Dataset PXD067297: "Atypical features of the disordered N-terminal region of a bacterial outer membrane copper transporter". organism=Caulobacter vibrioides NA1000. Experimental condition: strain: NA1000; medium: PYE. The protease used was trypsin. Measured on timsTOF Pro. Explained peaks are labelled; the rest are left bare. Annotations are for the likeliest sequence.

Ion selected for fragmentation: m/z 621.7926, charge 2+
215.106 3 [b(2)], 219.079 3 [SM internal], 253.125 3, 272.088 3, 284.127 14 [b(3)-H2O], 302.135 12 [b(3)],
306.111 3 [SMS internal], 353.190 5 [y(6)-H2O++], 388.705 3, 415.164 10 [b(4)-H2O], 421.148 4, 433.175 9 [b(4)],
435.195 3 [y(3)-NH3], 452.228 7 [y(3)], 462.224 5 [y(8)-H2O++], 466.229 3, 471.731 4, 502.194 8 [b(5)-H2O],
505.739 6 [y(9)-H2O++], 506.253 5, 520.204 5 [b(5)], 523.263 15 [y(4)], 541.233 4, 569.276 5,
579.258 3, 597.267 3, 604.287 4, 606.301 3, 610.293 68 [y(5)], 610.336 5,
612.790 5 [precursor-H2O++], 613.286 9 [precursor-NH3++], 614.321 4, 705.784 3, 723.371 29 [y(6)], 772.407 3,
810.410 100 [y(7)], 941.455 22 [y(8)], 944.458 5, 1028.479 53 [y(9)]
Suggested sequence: DVSMSLSANYR
Match probability: 99%
PTMs: none
Cleavages seen: 7 of 10
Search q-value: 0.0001
Source protein: Putative outer membrane protein CC_0351 (CC_0351, Q9AB80)
Protein positions: 202-212